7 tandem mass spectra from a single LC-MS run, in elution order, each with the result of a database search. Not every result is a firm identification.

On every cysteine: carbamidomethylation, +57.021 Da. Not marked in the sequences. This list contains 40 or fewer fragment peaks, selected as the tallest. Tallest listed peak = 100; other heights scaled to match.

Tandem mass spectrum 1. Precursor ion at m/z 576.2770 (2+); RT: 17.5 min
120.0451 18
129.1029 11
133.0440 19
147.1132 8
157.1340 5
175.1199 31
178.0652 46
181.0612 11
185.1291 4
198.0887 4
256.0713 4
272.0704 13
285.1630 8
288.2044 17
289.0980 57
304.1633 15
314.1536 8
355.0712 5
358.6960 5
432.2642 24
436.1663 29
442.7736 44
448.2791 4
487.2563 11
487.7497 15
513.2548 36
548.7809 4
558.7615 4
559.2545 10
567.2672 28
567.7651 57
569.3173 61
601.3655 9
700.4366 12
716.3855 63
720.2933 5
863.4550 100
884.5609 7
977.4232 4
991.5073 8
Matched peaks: 175.1199 y1 | 304.1633 y2 | 432.2642 y3 | 569.3173 y4 | 285.1630 y4^2 | 716.3855 y5 | 358.6960 y5^2 | 863.4550 y6 | 991.5073 y7 | 289.0980 b2 | 436.1663 b3 | 720.2933 b5 | 977.4232 b7 | 487.2563 y7-H2O^2 | 487.7497 y7-NH3^2 | 272.0704 b2-NH3 | 133.0440 a1 | 567.2672 prec-H2O^2 | 567.7651 prec-NH3^2
Rank 1: CQFFHKER (0.99)

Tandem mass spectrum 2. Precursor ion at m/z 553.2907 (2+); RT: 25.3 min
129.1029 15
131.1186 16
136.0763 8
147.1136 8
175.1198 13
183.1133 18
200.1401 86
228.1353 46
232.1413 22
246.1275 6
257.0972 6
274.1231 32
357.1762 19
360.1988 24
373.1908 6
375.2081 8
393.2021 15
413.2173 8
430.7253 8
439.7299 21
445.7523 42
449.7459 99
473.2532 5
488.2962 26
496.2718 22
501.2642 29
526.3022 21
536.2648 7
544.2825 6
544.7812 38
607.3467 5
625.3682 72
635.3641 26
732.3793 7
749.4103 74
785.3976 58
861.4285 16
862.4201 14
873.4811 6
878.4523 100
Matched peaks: 175.1198 y1 | 232.1413 y2 | 360.1988 y3 | 488.2962 y4 | 635.3641 y5 | 749.4103 y6 | 375.2081 y6^2 | 878.4523 y7 | 439.7299 y7^2 | 496.2718 y8^2 | 228.1353 b2 | 357.1762 b3 | 732.3793 y6-NH3 | 861.4285 y7-NH3 | 430.7253 y7-H2O^2 | 200.1401 a2 | 544.2825 prec-H2O^2 | 544.7812 prec-NH3^2
Rank 1: NLENFKQGR (0.99)

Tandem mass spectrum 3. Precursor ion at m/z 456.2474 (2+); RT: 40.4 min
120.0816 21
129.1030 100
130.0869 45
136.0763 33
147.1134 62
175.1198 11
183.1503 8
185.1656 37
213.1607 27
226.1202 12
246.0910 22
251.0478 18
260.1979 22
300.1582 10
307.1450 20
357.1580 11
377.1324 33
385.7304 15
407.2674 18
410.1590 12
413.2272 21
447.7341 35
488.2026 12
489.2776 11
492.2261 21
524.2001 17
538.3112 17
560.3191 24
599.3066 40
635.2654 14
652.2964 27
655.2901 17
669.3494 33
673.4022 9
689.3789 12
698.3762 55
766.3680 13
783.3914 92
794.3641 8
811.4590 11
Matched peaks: 147.1134 y1 | 260.1979 y2 | 407.2674 y3 | 538.3112 y4 | 669.3494 y5 | 783.3914 y6 | 652.2964 b5 | 129.1030 y1-H2O | 130.0869 y1-NH3 | 766.3680 y6-NH3 | 226.1202 b2-NH3 | 357.1580 b3-NH3 | 488.2026 b4-NH3 | 635.2654 b5-NH3 | 447.7341 prec-NH3^2 | 246.0910 int NM | 377.1324 int NMM | 410.1590 int MMF | 524.2001 int NMMF | 120.0816 imm. F
Rank 1: KNMMFIK (0.99)

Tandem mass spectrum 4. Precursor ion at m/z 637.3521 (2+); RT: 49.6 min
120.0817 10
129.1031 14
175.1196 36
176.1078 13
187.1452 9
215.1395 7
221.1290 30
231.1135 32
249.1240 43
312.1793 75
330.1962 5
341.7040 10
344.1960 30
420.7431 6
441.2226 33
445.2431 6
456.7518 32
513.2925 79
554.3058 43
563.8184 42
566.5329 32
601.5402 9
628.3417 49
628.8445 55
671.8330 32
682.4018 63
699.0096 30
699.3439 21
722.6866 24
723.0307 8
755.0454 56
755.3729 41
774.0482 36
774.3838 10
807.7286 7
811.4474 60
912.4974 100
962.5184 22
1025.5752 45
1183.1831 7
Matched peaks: 175.1196 y1 | 312.1793 y2 | 441.2226 y3 | 554.3058 y4 | 682.4018 y5 | 341.7040 y5^2 | 811.4474 y6 | 912.4974 y7 | 456.7518 y7^2 | 1025.5752 y8 | 513.2925 y8^2 | 563.8184 y9^2 | 249.1240 b2 | 962.5184 b8 | 231.1135 b2-H2O | 344.1960 b3-H2O | 445.2431 b4-H2O | 221.1290 a2 | 628.3417 prec-H2O^2 | 628.8445 prec-NH3^2 | 187.1452 int TL-CO | 215.1395 int TL | 120.0817 imm. F
Rank 1: FTLTEKLEHR (0.99)

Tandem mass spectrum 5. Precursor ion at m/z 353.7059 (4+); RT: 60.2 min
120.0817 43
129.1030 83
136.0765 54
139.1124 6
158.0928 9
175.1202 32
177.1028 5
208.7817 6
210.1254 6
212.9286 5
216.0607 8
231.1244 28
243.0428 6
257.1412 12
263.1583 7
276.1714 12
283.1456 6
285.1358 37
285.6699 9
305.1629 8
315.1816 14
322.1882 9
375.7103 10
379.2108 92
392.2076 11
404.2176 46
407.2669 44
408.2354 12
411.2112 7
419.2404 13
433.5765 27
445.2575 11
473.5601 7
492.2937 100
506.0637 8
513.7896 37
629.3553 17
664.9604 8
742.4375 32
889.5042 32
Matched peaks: 175.1202 y1 | 322.1882 y2 | 379.2108 y3 | 492.2937 y4 | 629.3553 y5 | 315.1816 y5^2 | 742.4375 y6 | 889.5042 y7 | 445.2575 y7^2 | 513.7896 y8^2 | 433.5765 y11^3 | 158.0928 y1-NH3 | 305.1629 y2-NH3 | 257.1412 int HF-CO | 285.1358 int HF | 120.0817 imm. F
Rank 1: LGSKHFLHLGFR (0.99)

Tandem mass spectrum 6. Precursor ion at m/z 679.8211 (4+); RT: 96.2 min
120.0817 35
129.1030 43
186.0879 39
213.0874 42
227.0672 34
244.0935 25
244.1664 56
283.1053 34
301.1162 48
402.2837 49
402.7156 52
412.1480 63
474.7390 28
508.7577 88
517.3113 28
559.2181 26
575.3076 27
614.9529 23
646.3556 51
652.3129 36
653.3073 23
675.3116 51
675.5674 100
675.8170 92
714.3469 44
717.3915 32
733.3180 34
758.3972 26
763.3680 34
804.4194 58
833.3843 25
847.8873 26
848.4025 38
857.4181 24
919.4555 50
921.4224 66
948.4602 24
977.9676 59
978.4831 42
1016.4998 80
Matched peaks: 402.2837 y3 | 517.3113 y4 | 646.3556 y5 | 717.3915 y6 | 804.4194 y7 | 402.7156 y7^2 | 919.4555 y8 | 1016.4998 y9 | 508.7577 y9^2 | 653.3073 y12^2 | 733.3180 y13^2 | 129.1030 a1 | 675.5674 prec-NH3^4 | 213.0874 int PD | 120.0817 imm. F | 675.8170 prec-NH3^4 13C
Rank 1: [+43.0058]-LDGKFSVVYAKCDSSPDSAEDVRK (0.90)

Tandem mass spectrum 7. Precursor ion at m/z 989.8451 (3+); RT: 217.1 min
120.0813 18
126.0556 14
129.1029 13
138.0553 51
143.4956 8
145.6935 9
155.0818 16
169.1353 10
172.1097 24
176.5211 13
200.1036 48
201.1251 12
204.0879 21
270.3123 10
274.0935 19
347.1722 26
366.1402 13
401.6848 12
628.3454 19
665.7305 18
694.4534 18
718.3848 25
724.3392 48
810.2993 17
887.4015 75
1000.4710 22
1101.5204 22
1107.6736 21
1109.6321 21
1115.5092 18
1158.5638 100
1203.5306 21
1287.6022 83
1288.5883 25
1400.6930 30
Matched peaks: 724.3392 y6 | 887.4015 y7 | 1000.4710 y8 | 1101.5204 y9 | 1158.5638 y10 | 1287.6022 y11 | 1400.6930 y12 | 200.1036 b2 | 1109.6321 b10 | 129.1029 y1-H2O | 172.1097 a2 | 694.4534 int PELLKL
Rank 1: QAPELLKLQ[+0.9840]SMVDLLEGTLYSMDLMK (0.80); else Q[+0.9840]APELLKLQSMVDLLEGTLYSMDLMK (0.05)

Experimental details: The sample was obtained from Homo sapiens. Sample conditions: strain: MDA-MB-231 bone tropic 1833 subclone; material: conditioned medium (secretome); treatment: hypoxia (1% oxygen); time: 24 h; medium: serum-free DMEM; method: label-free. The protease used was trypsin. Tandem mass spectra were obtained by HCD.